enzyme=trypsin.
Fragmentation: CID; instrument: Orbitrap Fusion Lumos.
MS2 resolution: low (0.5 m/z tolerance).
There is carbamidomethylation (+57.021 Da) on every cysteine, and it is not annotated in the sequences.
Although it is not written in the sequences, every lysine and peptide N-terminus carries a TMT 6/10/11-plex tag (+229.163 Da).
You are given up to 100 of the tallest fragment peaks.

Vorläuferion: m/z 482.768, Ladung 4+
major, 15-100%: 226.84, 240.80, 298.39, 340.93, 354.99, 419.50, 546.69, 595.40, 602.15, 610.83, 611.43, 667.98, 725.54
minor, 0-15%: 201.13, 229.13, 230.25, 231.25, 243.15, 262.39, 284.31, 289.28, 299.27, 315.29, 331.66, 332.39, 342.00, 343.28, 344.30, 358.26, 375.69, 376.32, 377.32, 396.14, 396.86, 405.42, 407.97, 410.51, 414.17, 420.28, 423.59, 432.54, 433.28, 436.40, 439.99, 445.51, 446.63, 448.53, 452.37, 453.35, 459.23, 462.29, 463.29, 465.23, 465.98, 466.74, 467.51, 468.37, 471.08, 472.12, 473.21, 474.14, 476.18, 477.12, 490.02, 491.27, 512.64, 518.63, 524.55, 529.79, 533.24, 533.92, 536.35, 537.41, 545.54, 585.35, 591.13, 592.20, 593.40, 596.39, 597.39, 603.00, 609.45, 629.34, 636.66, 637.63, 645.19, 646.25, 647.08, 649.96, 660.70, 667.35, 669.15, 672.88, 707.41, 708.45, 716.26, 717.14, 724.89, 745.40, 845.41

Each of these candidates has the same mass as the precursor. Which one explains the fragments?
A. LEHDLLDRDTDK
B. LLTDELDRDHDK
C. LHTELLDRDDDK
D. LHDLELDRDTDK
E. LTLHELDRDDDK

D.

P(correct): 0.99
Ion assignments:
b2++: 240.80
b3++: 298.39
a1: 315.29
b1: 343.28
b4++: 354.99
y1: 376.32
y1 iso1: 377.32
b5++: 419.50
y5++: 432.54
a2: 452.37
y6++: 490.02
b11+++: 518.63
y7++: 546.69
b3: 595.40
b3 iso1: 596.39
y8++: 610.83
y9++: 667.35
b4: 708.45
y10++: 724.89